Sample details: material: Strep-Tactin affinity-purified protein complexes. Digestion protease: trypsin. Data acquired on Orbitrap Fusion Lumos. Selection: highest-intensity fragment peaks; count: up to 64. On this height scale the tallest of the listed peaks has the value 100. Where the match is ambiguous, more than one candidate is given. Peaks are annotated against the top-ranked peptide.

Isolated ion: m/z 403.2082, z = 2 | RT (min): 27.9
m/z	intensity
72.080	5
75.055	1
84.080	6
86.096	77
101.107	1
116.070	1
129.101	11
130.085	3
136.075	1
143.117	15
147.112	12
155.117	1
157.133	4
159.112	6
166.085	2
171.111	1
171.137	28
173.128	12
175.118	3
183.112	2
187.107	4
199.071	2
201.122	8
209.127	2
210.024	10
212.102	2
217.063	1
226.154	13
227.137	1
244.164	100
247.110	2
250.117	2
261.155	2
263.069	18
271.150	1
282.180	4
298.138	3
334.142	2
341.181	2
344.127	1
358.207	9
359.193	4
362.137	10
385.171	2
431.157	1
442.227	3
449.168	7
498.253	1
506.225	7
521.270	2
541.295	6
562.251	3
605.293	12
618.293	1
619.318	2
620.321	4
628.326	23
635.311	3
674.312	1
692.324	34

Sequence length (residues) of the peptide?
The peptide is 7 residues long.

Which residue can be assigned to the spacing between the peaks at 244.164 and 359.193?
That is a gap of 115.029, so it matches aspartate (D) (residue mass 115.027).

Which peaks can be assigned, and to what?
m/z 147.112: y1 +K
m/z 244.164: y2 +P
m/z 359.193: y3 +D
m/z 506.225: y4 +M(ox)
m/z 605.293: y5 +V
m/z 692.324: y6 +S
m/z 201.122: b2 +IS
m/z 562.251: b5 +VM(ox)D
m/z 129.101: y1-H2O
m/z 130.085: y1-NH3
m/z 226.154: y2-H2O
m/z 227.137: y2-NH3
m/z 341.181: y3-H2O
m/z 442.227: y4-CH4SO
m/z 541.295: y5-CH4SO
m/z 628.326: y6-CH4SO
m/z 674.312: y6-H2O
m/z 183.112: b2-H2O
m/z 282.180: b3-H2O
m/z 498.253: b5-CH4SO
m/z 173.128: a2
m/z 159.112: int. SV-CO
m/z 187.107: int. SV
m/z 247.110: int. VM(ox)
m/z 263.069: int. M(ox)D
m/z 334.142: int. SVM(ox)
m/z 362.137: int. VM(ox)D
m/z 449.168: int. SVM(ox)D
m/z 72.080: imm. V
m/z 84.080: imm. K-NH3
m/z 86.096: imm. L/I
m/z 101.107: imm. K

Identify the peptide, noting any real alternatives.
1) ISVM(ox)DPK (0.99)

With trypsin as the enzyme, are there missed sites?
None present.

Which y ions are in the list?
y1, y2, y3, y4, y5 and y6.

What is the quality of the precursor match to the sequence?
Error -4.1 ppm vs. calculated m/z 403.2098.